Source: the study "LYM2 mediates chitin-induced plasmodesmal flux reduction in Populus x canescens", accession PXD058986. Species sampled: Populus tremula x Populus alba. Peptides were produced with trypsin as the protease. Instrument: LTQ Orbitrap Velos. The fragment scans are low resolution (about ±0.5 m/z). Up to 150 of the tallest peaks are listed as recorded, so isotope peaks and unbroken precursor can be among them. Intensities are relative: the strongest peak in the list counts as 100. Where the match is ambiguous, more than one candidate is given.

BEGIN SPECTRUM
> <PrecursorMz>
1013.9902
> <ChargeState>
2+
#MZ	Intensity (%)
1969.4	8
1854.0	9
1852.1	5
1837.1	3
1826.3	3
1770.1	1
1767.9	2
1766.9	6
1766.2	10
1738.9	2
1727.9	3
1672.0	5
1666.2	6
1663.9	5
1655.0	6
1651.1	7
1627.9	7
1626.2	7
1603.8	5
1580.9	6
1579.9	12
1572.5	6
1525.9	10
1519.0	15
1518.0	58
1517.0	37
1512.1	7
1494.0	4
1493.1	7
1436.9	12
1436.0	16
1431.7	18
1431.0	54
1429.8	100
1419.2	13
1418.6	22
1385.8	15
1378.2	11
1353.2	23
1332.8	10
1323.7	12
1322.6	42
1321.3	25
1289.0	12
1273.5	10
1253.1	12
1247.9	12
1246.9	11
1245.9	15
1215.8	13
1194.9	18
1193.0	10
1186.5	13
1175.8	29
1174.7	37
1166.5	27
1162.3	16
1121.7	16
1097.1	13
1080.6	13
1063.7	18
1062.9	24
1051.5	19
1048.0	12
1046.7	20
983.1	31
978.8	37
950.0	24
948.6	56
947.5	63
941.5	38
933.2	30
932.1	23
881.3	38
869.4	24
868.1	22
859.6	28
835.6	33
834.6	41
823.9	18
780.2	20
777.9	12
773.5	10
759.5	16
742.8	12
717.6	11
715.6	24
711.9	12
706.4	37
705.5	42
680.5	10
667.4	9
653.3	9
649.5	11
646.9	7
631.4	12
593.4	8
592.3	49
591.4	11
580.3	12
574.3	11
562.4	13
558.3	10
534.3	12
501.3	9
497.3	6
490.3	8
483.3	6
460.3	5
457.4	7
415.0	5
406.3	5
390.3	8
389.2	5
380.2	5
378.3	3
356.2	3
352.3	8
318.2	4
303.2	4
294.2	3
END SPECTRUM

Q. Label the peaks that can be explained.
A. 592.3 [y6] | 705.5 [y7 +L] | 834.6 [y8 +E] | 947.5 [y9 +I] | 1046.7 [y10 +V] | 1174.7 [y11 +Q] | 1245.9 [y12 +A] | 1332.8 [y13 +S] | 1429.8 [y14 +P] | 715.6 [y14(2+)] | 1517.0 [y15 +S] | 1663.9 [y16 +F] | 868.1 [y17(2+) +A] | 1080.6 [b10] | 1322.6 [b12 +IE] | 1436.0 [b13 +L] | 1579.9 [b15 +GS] | 574.3 [y6-H2O] | 580.3 [b5-H2O] | 483.3 [a4] | 667.4 [a6] | 593.4 [y6+i] | 1175.8 [y11+i] | 1246.9 [y12+i] | 1323.7 [b12+i] | 1431.0 [y14+i] | 1436.9 [b13+i] | 1580.9 [b15+i]

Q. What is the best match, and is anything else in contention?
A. EYAFSPSAQVIELGSGESR
Posterior probability: 0.99
Runners-up: n/a

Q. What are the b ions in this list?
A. b10, b12, b13 and b15.

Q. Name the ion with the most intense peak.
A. The signal at m/z 1429.8 is annotated y14: the last 14 residues (PSAQVIELGSGESR), charge 1+.

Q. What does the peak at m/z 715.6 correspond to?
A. The peak at m/z 715.6 is assigned to y14(2+), which represents the last 14 residues (PSAQVIELGSGESR), charge 2+.

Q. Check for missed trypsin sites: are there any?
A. Zero.